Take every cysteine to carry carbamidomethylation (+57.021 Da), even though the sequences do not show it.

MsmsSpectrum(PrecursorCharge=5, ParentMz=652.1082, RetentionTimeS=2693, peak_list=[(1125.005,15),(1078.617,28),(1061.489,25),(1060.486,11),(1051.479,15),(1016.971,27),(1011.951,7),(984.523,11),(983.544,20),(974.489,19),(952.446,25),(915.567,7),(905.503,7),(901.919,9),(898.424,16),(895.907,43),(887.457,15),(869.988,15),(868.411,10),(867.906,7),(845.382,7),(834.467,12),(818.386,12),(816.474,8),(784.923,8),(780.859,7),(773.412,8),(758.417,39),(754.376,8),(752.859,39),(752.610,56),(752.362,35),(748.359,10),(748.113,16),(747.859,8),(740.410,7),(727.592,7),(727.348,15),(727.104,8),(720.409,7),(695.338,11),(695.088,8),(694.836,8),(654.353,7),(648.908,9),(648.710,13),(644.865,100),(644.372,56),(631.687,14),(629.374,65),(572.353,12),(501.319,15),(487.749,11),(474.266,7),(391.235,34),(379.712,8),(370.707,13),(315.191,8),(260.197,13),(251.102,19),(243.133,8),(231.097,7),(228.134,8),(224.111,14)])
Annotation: 251.102 b2; 315.191 y6++; 370.707 y7-H2O++; 379.712 y7++; 487.749 y9++; 501.319 y4; 572.353 y5; 629.374 y6; 740.410 y7-H2O; 758.417 y7; 887.457 y8; 974.489 y9; 1011.951 b17-H2O++
Match: SYTETETESRERAEELELESEEGATRPK, probability 90%
PTMs: none
Elemental formula: C133H214N38O57
Precursor mass error: +1.0 ppm
Bond coverage: 7 of 27
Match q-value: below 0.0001
From protein: Ankyrin-2 (ANK2, Q01484)
Protein positions: 3409-3436
Species: Homo sapiens

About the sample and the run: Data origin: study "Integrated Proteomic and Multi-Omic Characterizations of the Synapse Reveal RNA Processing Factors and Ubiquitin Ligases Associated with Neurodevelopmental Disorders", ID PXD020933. Species listed for the study: Homo sapiens and Mus musculus. The sample: strain: hiPSC-derived induced neurons; material: induced neurons; time: 3 weeks; extract: postsynaptic density fraction. The proteins underwent trypsin digestion. Measured on Q Exactive (HCD).